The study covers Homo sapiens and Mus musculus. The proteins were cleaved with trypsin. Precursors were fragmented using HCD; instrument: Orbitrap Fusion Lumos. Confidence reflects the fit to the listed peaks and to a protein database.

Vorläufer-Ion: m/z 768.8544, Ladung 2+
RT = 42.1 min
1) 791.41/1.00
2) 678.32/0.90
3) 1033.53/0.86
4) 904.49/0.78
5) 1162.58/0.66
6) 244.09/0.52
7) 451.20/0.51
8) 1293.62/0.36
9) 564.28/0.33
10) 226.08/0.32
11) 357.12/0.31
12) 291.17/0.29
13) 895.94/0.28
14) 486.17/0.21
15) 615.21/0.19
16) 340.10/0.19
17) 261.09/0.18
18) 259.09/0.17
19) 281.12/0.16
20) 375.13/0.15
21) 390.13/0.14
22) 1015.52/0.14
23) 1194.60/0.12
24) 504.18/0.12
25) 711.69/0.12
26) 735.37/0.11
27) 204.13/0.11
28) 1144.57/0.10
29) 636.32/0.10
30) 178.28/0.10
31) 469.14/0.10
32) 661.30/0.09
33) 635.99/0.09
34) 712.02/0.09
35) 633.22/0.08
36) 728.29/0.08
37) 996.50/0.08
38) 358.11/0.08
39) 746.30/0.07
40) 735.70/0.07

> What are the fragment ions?
- 791.41: y7
- 678.32: y6
- 1033.53: y9
- 904.49: y8
- 1162.58: y10
- 244.09: b2
- 451.20: y4
- 1293.62: y11
- 564.28: y5
- 226.08: b2-H2O
- 357.12: b3-H2O
- 291.17: y3
- 486.17: b4-H2O
- 615.21: b5-H2O
- 261.09: int ME
- 259.09: int EE
- 375.13: b3
- 390.13: int MEE
- 1015.52: y9-H2O
- 504.18: b4
- 204.13: y2
- 1144.57: y10-H2O
- 661.30: y6-NH3
- 633.22: b5
- 728.29: b6-H2O
- 358.11: b3-NH3
- 746.30: b6

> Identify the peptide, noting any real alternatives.
#1 ENMEELLNLC(cam)SGK, 0.99

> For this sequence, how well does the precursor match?
m/z calculated: 768.8553. Resulting error: -1.1 ppm.